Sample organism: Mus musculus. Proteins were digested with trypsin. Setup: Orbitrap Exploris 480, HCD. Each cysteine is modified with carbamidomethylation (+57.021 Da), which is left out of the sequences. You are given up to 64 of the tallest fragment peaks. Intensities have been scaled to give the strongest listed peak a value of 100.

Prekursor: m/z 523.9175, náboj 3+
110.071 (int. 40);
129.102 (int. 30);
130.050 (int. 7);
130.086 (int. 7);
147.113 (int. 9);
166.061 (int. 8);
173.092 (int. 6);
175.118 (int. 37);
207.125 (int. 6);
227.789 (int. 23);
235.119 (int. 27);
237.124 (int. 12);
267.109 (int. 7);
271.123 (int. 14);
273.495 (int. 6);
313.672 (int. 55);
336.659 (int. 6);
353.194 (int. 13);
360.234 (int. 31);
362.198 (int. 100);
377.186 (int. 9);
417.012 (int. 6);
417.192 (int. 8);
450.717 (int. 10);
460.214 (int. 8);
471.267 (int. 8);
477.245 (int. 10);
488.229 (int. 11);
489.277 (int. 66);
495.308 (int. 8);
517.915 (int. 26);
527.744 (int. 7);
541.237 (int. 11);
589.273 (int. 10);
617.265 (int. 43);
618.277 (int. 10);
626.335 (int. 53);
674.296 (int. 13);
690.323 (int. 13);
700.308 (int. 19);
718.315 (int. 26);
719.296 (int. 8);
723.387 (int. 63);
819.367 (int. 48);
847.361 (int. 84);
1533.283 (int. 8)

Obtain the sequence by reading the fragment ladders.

Given a precursor m/z of 523.9175 and a charge of 3+, the neutral mass equals 1568.731 Da.

y ions in order from the C-terminus, measured from water plus a proton (19.018):
y1 175.118: +156.100 = R
y3 360.234: +185.116 = maybe G + K; order not shown
y4 489.277: +129.043 = E
y5 626.335: +137.058 = H
y6 723.387: +97.052 = P
The gap from the last y ion to the whole peptide (MH+) is 846.35, which corresponds to a stretch of undetermined residues

b ions in order from the N-terminus, measured from a proton (1.007):
b(n) 417.192: +416.185 = a stretch of undetermined residues
b(n) 488.229: +71.037 = A
b(n) 617.265: +129.036 = E
b(n) 718.315: +101.050 = T
b(n) 847.361: +129.046 = E

Together the steps give [416.185 Da]AETEPHE[185.116 Da]R, with each open stretch written as its mass.

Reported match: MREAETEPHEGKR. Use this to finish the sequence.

The gap of 416.185 is MRE, calculated 416.184.
The gap of 185.116 is GK, calculated 185.116.
Calculated mass 1568.737 Da; observed 1568.731 Da.

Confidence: 0.99
Interpreted peaks: 110.071 (H immonium), 175.118 (y(1)), 207.125 (PH-CO internal), 235.119 (PH internal), 267.109 (HE internal), 271.123 (b(2)-NH3), 313.672 (y(5)^2+), 353.194 (y(6)-H2O^2+), 360.234 (y(3)), 362.198 (y(6)^2+), 417.192 (b(3)), 471.267 (y(4)-H2O), 477.245 (y(8)^2+), 488.229 (b(4)), 489.277 (y(4)), 517.915 (p-H2O^3+), 541.237 (b(9)^2+), 589.273 (a(5)), 617.265 (b(5)), 626.335 (y(5)), 690.323 (a(6)), 700.308 (b(6)-H2O), 718.315 (b(6)), 723.387 (y(6)), 819.367 (a(7)), 847.361 (b(7))